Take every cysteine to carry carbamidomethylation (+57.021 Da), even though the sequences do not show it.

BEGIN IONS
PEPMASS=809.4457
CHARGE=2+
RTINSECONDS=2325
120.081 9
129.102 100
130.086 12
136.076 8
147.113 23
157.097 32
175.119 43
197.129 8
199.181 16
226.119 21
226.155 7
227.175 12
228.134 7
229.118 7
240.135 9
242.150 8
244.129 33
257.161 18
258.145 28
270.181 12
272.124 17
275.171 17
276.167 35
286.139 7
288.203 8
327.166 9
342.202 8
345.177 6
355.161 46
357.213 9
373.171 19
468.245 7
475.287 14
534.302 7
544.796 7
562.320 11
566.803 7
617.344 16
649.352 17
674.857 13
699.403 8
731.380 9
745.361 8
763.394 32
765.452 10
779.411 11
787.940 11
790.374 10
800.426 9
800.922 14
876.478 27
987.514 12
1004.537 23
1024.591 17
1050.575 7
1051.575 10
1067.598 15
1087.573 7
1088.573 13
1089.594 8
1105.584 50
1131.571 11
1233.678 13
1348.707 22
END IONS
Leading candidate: [Carbamyl]-IIDKTQLNSSSLQK
Confidence in the match: 99%
Mods: carbamylation on the N-terminus
Formula: C68H120N20O25
Share of listed intensity explained: 55%
Cleavages seen: 12 of 13
Protein's organism: Homo sapiens
Precursor neutral mass: 1616.877 Da
Order not shown by the fragments: S11-L12
Ion assignments: 129.102: a1+, 130.086: y1-NH3+, 147.113: y1+, 157.097: b1+, 228.134: int. LN, 229.118: int. ID, 242.150: int. QL, 244.129: int. DK, 257.161: y2-H2O+, 258.145: y2-NH3+, 270.181: b2+, 275.171: y2+, 327.166: int. DKT-H2O, 345.177: int. DKT, 357.213: a3+, 475.287: y4+, 562.320: y5+, 617.344: y11++, 649.352: y6+, 674.857: y12++, 763.394: y7+, 876.478: y8+, 987.514: y9-NH3+, 1004.537: y9+, 1087.573: y10-H2O+, 1105.584: y10+, 1233.678: y11+, 1348.707: y12+

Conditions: Species sampled: Homo sapiens. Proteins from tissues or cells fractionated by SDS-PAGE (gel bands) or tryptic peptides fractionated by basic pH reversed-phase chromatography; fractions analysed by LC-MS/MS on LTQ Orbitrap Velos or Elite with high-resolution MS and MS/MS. The sample: clinical group: histologically normal; time: adult; material: natural killer cells; extract: basic reversed-phase peptide fractionation; method: basic reversed-phase fractionation, LTQ Orbitrap Elite; fraction: 09. Digestion: trypsin. The technique used to fragment the peptides was HCD.